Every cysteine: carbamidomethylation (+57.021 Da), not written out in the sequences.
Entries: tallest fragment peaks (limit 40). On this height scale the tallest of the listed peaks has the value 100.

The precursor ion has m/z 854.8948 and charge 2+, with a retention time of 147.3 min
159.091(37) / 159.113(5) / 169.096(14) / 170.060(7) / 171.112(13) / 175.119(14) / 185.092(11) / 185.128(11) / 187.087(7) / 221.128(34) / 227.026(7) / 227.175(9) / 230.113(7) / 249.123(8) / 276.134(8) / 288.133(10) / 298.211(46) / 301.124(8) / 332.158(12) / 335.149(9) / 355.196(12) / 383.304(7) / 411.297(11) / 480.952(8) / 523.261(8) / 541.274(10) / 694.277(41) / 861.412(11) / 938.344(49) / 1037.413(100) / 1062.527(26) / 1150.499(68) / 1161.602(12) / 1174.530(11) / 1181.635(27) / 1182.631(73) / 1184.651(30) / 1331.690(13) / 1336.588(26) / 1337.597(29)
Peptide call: GITTWIVEDTEECR
P(correct): 0.99
Mods: only the fixed ones
Error: -1.4 ppm
Intensity explained: 49%
Cleavages seen: 8 of 13
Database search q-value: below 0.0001
Taxon: Pseudomonas aeruginosa
Measured neutral mass: 1707.775 Da
Order not fixed by the main ion series: G1-I2, E8-D9, T10-E12
Labelled peaks: 159.091 (imm. W) | 171.112 (b_2) | 175.119 (y_1) | 288.133 (internal-TW) | 335.149 (y_2) | 355.196 (b_4-H2O) | 541.274 (b_5-H2O) | 694.277 (y_5) | 938.344 (y_7) | 1037.413 (y_8) | 1150.499 (y_9) | 1336.588 (y_10) | 1337.597 (y_10 isotope)

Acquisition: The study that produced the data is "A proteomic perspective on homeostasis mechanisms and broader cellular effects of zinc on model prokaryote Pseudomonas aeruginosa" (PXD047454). The sample was taken from Pseudomonas aeruginosa PAO1. Conditions of this sample: material: cells; medium: M9 minimal medium; time: 16 h (mid-log phase). The protease here was trypsin. The data come from Q Exactive.